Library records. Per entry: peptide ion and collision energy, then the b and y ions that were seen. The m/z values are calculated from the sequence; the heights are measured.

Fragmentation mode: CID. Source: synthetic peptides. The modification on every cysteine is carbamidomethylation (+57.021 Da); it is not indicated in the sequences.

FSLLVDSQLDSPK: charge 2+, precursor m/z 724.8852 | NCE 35
235.108 = 0.014 b2+
244.166 = 0.040 y2+
331.198 = 0.173 y3+
344.187 = 0.001 y6++
348.192 = 0.083 b3+
387.703 = 0.001 y7++
445.217 = 0.003 y8++
446.225 = 0.079 y4+
461.276 = 0.158 b4+
494.751 = 0.007 y9++
551.293 = 0.012 y10++
559.309 = 0.071 y5+
560.344 = 0.199 b5+
607.835 = 0.174 y11++
651.351 = 0.018 y12++
675.371 = 0.100 b6+
687.367 = 0.056 y6+
762.403 = 0.021 b7+
774.399 = 0.239 y7+
889.426 = 1.000 y8+
890.462 = 0.360 b8+
988.495 = 0.820 y9+
1003.546 = 0.063 b9+
1101.579 = 0.259 y10+
1118.573 = 0.213 b10+
1205.605 = 0.086 b11+
1214.663 = 0.047 y11+
1301.695 = 0.010 y12+
1302.658 = 0.007 b12+

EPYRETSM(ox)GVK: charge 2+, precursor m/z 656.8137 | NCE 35
227.103 = 0.009 b2+
246.181 = 0.010 y2+
303.203 = 0.023 y3+
338.158 = 0.004 b5++
384.184 = 0.007 y7++
390.166 = 0.015 b3+
432.198 = 0.004 b7++
450.238 = 0.027 y4+
462.234 = 0.017 y8++
505.716 = 0.035 b8++
534.227 = 0.085 b9++
537.270 = 0.034 y5+
543.766 = 0.088 y9++
546.267 = 0.032 b4+
583.761 = 0.115 b10++
592.292 = 1.000 y10++
638.318 = 0.046 y6+
675.310 = 0.035 b5+
767.360 = 0.024 y7+
776.357 = 0.029 b6+
863.389 = 0.043 b7+
923.461 = 0.010 y8+
1010.425 = 0.029 b8+
1067.446 = 0.048 b9+
1086.525 = 0.015 y9+
1166.515 = 0.198 b10+
1183.578 = 0.004 y10+

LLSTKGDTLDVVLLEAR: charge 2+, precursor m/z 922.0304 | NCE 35
314.207 = 0.007 b3+
375.199 = 0.053 y3+
415.255 = 0.014 b4+
465.269 = 0.002 b9++
488.283 = 0.069 y4+
514.311 = 0.005 y9++
522.782 = 0.004 b10++
543.350 = 0.036 b5+
572.316 = 0.009 b11++
600.372 = 0.037 b6+
601.367 = 0.167 y5+
621.851 = 0.003 b12++
622.348 = 0.010 y11++
678.393 = 0.016 b13++
700.435 = 0.145 y6+
714.906 = 0.105 y13++
715.398 = 0.271 b7+
765.430 = 0.201 y14++
799.456 = 0.286 b15++
799.504 = 0.286 y7+
808.946 = 0.485 y15++
816.446 = 0.042 b8+
865.488 = 0.113 y16++
914.531 = 0.172 y8+
929.530 = 0.021 b9+
1027.615 = 0.144 y9+
1044.557 = 0.099 b10+
1128.662 = 0.235 y10+
1143.626 = 0.047 b11+
1242.694 = 0.073 b12+
1243.689 = 0.185 y11+
1300.711 = 1.000 y12+
1355.778 = 0.047 b13+
1428.806 = 0.090 y13+
1468.862 = 0.068 b14+
1529.853 = 0.019 y14+
1597.905 = 0.049 b15+
1616.885 = 0.031 y15+
1668.942 = 0.012 b16+
1729.969 = 0.001 y16+

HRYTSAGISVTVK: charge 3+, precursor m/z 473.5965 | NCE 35
147.113 = 0.067 y1+
174.118 = 0.003 y3++
223.652 = 0.003 y4++
229.119 = 0.020 b3++
246.181 = 0.052 y2+
267.168 = 0.010 y5++
279.643 = 0.076 b4++
294.167 = 0.048 b2+
323.159 = 0.139 b5++
323.710 = 0.117 y6++
347.229 = 0.107 y3+
352.221 = 0.026 y7++
358.677 = 0.412 b6++
387.188 = 0.407 b7++
387.740 = 0.202 y8++
431.256 = 0.043 y9++
443.730 = 0.333 b8++
446.297 = 0.152 y4+
457.231 = 0.034 b3+
481.779 = 0.006 y10++
487.246 = 0.206 b9++
533.329 = 1.000 y5+
536.780 = 0.083 b10++
558.278 = 0.066 b4+
563.311 = 0.013 y11++
587.304 = 0.234 b11++
636.838 = 0.097 b12++
641.362 = 0.116 y12++
645.310 = 0.119 b5+
646.413 = 0.220 y6+
703.435 = 0.593 y7+
716.347 = 0.156 b6+
773.369 = 0.330 b7+
774.472 = 0.250 y8+
861.504 = 0.050 y9+
886.453 = 0.061 b8+
962.552 = 0.007 y10+
973.485 = 0.012 b9+
1072.553 = 0.008 b10+
1125.615 = 0.003 y11+
1173.601 = 0.004 b11+

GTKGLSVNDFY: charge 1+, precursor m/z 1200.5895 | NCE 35
344.193 = 0.009 b4+
444.177 = 0.010 y3+
457.277 = 0.216 b5+
544.309 = 0.143 b6+
558.219 = 0.044 y4+
643.377 = 0.426 b7+
657.288 = 0.036 y5+
744.320 = 0.057 y6+
757.420 = 0.227 b8+
857.404 = 0.034 y7+
872.447 = 0.985 b9+
914.425 = 0.149 y8+
1019.516 = 1.000 b10+
1042.520 = 0.554 y9+
1143.568 = 0.033 y10+

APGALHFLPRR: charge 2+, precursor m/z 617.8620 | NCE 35
175.119 = 0.129 y1+
226.119 = 0.132 b3+
274.153 = 0.029 b6++
297.156 = 0.127 b4+
331.220 = 0.043 y2+
347.687 = 0.009 b7++
404.229 = 0.105 b8++
410.240 = 0.197 b5+
413.246 = 0.217 y6++
428.273 = 0.301 y3+
469.788 = 0.211 y7++
505.306 = 0.298 y8++
530.806 = 0.211 b10++
533.817 = 1.000 y9++
541.357 = 0.193 y4+
547.299 = 0.372 b6+
582.343 = 0.343 y10++
688.425 = 0.282 y5+
694.367 = 0.214 b7+
807.451 = 0.492 b8+
825.484 = 0.295 y6+
904.504 = 0.036 b9+
938.568 = 0.046 y7+
1009.605 = 0.035 y8+
1060.605 = 0.907 b10+
1066.627 = 0.050 y9+
1163.680 = 0.002 y10+

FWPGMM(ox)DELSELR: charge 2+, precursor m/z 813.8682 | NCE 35
288.203 = 0.008 y2+
334.155 = 0.024 b2+
417.246 = 0.003 y3+
431.208 = 0.001 b3+
431.219 = 0.001 y7++
488.229 = 0.001 b4+
504.278 = 0.009 y4+
570.257 = 0.003 y9++
598.768 = 0.001 y10++
617.362 = 0.005 y5+
619.270 = 0.005 b5+
647.294 = 1.000 y11++
740.334 = 0.015 y12++
746.404 = 0.010 y6+
766.305 = 0.006 b6+
861.431 = 0.006 y7+
881.332 = 0.002 b7+
1008.467 = 0.009 y8+
1010.375 = 0.002 b8+
1123.459 = 0.005 b9+
1139.507 = 0.004 y9+
1196.529 = 0.009 y10+
1210.491 = 0.003 b10+
1293.581 = 0.111 y11+
1339.533 = 0.004 b11+
1452.617 = 0.003 b12+
1479.661 = 0.001 y12+

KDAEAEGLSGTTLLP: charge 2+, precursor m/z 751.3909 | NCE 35
229.155 = 0.012 y2+
244.129 = 0.002 b2+
315.166 = 0.003 b3+
342.239 = 0.004 y3+
351.159 = 0.002 b7++
443.286 = 0.004 y4+
444.209 = 0.022 b4+
451.217 = 0.003 b9++
515.246 = 0.030 b5+
530.251 = 0.005 b11++
544.334 = 0.003 y5+
601.356 = 0.006 y6+
637.317 = 0.232 b13++
644.289 = 0.042 b6+
688.388 = 0.027 y7+
693.859 = 1.000 b14++
701.310 = 0.045 b7+
801.472 = 0.006 y8+
814.394 = 0.069 b8+
858.493 = 0.011 y9+
901.426 = 0.022 b9+
958.448 = 0.015 b10+
987.536 = 0.011 y10+
1058.573 = 0.008 y11+
1059.495 = 0.012 b11+
1160.543 = 0.008 b12+
1187.615 = 0.003 y12+
1258.652 = 0.046 y13+
1273.627 = 0.093 b13+
1373.679 = 0.002 y14+
1386.711 = 0.086 b14+

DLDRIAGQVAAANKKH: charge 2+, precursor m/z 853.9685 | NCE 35
284.172 = 0.009 y2+
344.145 = 0.001 b3+
412.267 = 0.010 y3+
435.227 = 0.004 b8++
484.762 = 0.007 b9++
500.246 = 0.019 b4+
512.288 = 0.007 y10++
520.280 = 0.015 b10++
526.310 = 0.010 y4+
555.799 = 0.019 b11++
591.317 = 0.009 b12++
597.347 = 0.015 y5+
613.330 = 0.018 b5+
648.339 = 0.005 b13++
668.384 = 0.020 y6+
682.399 = 0.100 y13++
684.367 = 0.050 b6+
712.386 = 0.016 b14++
739.421 = 0.025 y7+
741.389 = 0.013 b7+
776.434 = 1.000 b15++
796.455 = 0.198 y15++
838.489 = 0.021 y8+
869.448 = 0.048 b8+
966.548 = 0.002 y9+
968.516 = 0.074 b9+
1023.569 = 0.019 y10+
1039.553 = 0.084 b10+
1094.607 = 0.012 y11+
1110.590 = 0.086 b11+
1181.627 = 0.097 b12+
1207.691 = 0.006 y12+
1295.670 = 0.081 b13+
1423.765 = 0.122 b14+
1551.860 = 0.049 b15+

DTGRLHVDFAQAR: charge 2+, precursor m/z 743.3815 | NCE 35
217.082 = 0.001 b2+
246.156 = 0.003 y2+
274.103 = 0.001 b3+
340.677 = 0.005 b6++
354.177 = 0.003 y6++
374.215 = 0.004 y3+
390.212 = 0.004 b7++
430.204 = 0.017 b4+
445.252 = 0.010 y4+
447.725 = 0.011 b8++
472.241 = 0.008 y8++
521.259 = 0.010 b9++
528.783 = 0.007 y9++
543.289 = 0.008 b5+
556.778 = 0.011 b10++
592.320 = 0.423 y5+
606.833 = 0.009 y10++
620.807 = 0.013 b11++
635.344 = 0.019 y11++
656.326 = 0.020 b12++
680.347 = 0.015 b6+
685.868 = 1.000 y12++
707.347 = 0.050 y6+
779.416 = 0.107 b7+
806.416 = 0.034 y7+
894.443 = 0.314 b8+
943.474 = 0.051 y8+
1041.511 = 0.009 b9+
1056.558 = 0.050 y9+
1112.548 = 0.010 b10+
1212.660 = 0.001 y10+
1240.607 = 0.009 b11+
1269.681 = 0.001 y11+
1311.644 = 0.015 b12+
1370.729 = 0.001 y12+

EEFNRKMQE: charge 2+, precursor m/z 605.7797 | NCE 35
259.092 = 0.075 b2+
268.131 = 0.018 y4++
276.119 = 0.030 y2+
403.203 = 0.045 y6++
406.161 = 0.005 b3+
407.159 = 0.147 y3+
468.224 = 0.077 b7++
520.204 = 0.122 b4+
532.253 = 1.000 b8++
535.254 = 0.058 y4+
541.258 = 0.221 y8++
676.305 = 0.013 b5+
804.400 = 0.079 b6+
805.398 = 0.022 y6+
935.440 = 0.078 b7+
1063.499 = 0.081 b8+